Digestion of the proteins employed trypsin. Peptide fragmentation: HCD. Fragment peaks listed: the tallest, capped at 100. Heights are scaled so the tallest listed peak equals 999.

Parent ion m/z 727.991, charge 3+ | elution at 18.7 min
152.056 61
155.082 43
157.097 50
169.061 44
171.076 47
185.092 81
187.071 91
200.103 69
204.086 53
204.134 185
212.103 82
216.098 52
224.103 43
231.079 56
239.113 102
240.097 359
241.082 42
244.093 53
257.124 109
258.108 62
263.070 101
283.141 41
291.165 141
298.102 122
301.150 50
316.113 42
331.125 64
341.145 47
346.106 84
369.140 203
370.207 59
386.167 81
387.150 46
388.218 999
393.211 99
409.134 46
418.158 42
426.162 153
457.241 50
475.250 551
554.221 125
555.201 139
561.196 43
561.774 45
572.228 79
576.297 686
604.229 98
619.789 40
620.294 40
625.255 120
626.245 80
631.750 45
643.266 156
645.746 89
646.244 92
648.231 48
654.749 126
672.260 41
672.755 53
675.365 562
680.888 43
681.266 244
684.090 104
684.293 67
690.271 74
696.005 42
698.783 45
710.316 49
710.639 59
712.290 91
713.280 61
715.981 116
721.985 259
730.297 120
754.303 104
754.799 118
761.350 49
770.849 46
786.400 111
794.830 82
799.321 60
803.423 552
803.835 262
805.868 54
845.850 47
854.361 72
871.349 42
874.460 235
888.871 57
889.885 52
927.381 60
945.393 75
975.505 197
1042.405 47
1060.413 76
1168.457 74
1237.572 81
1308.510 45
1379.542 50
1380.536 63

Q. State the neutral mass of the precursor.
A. Applying (m/z − 1.00728) × 3 yields 2180.951 Da.

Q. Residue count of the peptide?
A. Residues: 21.

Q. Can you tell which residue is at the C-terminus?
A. It is lysine (K).

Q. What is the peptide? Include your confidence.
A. QQEGEASSQDM[Oxidation]TAQVTSPSGK (99%)

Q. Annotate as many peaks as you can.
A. 388.218 -> y(4), 576.297 -> y(6), 675.365 -> y(7), 803.423 -> y(8), 475.250 -> y(5), 240.097 -> b(2)-NH3, 721.985 -> prec-H2O+++, 874.460 -> y(9), 369.140 -> b(3)-NH3, 975.505 -> y(10), 204.134 -> y(2), 643.266 -> b(6), 426.162 -> b(4)-NH3, 291.165 -> y(3), 555.201 -> b(5)-NH3, 554.221 -> b(5)-H2O, 298.102 -> internal EGE-H2O, 625.255 -> b(6)-H2O, 730.297 -> b(7), 786.400 -> y(8)-NH3, 257.124 -> b(2), 239.113 -> b(2)-H2O, 263.070 -> internal DM[Oxidation], 393.211 -> y(8)-H2O++, 187.071 -> internal EG, 712.290 -> b(7)-H2O, 386.167 -> b(3), 1237.572 -> y(12), 185.092 -> internal SP, 626.245 -> b(6)-NH3, 572.228 -> b(5), 1060.413 -> b(10), 945.393 -> b(9), 200.103 -> internal AQ, 331.125 -> internal SQD, 1380.536 -> b(13) 13C, 258.108 -> internal QE, 927.381 -> b(9)-H2O, 799.321 -> b(8)-H2O, 370.207 -> y(4)-H2O, 805.868 -> y(16)++, 244.093 -> internal QD, 216.098 -> internal SQ, 457.241 -> y(5)-H2O, 157.097 -> internal SP-CO, 301.150 -> internal TAQ, 1379.542 -> b(13), 761.350 -> y(15)-H2O++, 1042.405 -> b(10)-H2O, 387.150 -> internal EGEA, 561.774 -> y(11)++, 169.061 -> internal EG-H2O, 418.158 -> internal SSQD, 316.113 -> internal EGE, 283.141 -> internal TAQ-H2O

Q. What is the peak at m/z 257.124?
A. m/z 257.124 is assigned as b(2), that is, the first 2 residues (QQ), charge 1+.

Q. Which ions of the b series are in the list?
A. b2, b3, b5, b6, b7, b9, b10 and b13.